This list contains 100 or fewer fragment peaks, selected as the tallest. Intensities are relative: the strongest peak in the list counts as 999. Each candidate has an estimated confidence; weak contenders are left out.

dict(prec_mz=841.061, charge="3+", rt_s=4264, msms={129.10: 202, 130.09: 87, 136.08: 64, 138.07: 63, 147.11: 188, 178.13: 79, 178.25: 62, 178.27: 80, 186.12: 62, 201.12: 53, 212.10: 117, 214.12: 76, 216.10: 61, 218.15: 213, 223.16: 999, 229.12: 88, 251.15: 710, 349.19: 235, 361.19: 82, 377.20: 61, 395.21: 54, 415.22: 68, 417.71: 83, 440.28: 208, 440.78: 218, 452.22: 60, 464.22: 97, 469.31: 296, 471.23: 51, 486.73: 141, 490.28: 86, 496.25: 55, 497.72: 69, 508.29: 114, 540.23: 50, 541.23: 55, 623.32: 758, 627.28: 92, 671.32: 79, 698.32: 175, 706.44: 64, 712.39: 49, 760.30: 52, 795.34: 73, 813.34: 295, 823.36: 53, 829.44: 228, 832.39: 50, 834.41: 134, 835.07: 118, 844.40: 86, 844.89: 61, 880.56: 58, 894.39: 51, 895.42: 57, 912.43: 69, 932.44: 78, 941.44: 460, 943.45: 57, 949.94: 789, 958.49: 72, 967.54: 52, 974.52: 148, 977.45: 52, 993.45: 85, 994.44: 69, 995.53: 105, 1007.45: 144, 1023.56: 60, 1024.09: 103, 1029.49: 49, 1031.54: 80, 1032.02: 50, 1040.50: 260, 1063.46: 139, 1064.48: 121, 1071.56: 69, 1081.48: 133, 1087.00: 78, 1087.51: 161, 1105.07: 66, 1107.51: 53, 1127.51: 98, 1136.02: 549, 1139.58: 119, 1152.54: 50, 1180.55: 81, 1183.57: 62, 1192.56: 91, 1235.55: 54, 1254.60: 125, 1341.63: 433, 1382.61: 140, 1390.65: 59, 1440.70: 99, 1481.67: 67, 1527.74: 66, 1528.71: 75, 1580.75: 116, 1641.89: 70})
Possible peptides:
1. HIGSIDPNC(+57.02)SVSDVVKDAYDMAK, near certain, 99%
Calculated monoisotopic mass: 2520.1625 Da
Explained intensity: 72%
Bonds covered: 21 of 22
Protein match: [Pyruvate dehydrogenase (acetyl-transferring)] kinase isozyme 2, mitochondrial (Pdk2, Q9JK42)
Position in protein: 187-209
Taxon: Mus musculus
Peaks accounted for:
223.16	a2
949.94	y17 2+
623.32	b6
251.15	b2
1136.02	y21 2+
941.44	y8
1341.63	y12
813.34	y7
1040.50	y9
349.19	y3
218.15	y2
129.10	y1-H2O
147.11	y1
698.32	y6
1087.51	b20 2+ M+1
1007.45	y18 2+
1382.61	b13
1063.46	b10-H2O
834.41	b8
1081.48	b10
1254.60	y11
1139.58	y10
835.07	parent-H2O 3+
212.10	int(PN)
1580.75	b15
508.29	b5
1440.70	y13
1127.51	y21-NH3 2+
464.22	y4
627.28	y5
1192.56	y22 2+
229.12	int(ID)
130.09	y1-NH3
490.28	b5-H2O
844.40	y15 2+
417.71	b8 2+
1180.55	b11
671.32	y12 2+
1087.00	b20 2+
795.34	y7-H2O
497.72	b9 2+
912.43	b17 2+
994.44	b9
1481.67	b14
1527.74	y14
136.08	immonium Y
1183.57	y22-H2O 2+
377.20	b4-H2O
541.23	b10 2+
395.21	b4
201.12	y2-NH3
1107.51	y20 2+
471.23	y8 2+
1152.54	a11
1029.49	b19 2+

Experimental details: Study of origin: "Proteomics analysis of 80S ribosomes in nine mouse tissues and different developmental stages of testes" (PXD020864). Species sampled: Mus musculus. The study profiles the protein composition of 80S monosomes purified from nine adult mouse tissues to look for tissue-specific ribosome heterogeneity. It also profiles testes at 1, 2, 3 and 4 weeks after birth to follow ribosome composition during testis development. Experimental condition: material: kidney; time: adult; extract: 80S ribosome (monosome) proteins. Proteins were cut into peptides with trypsin. Recorded with HCD fragmentation (instrument: Orbitrap Fusion Lumos).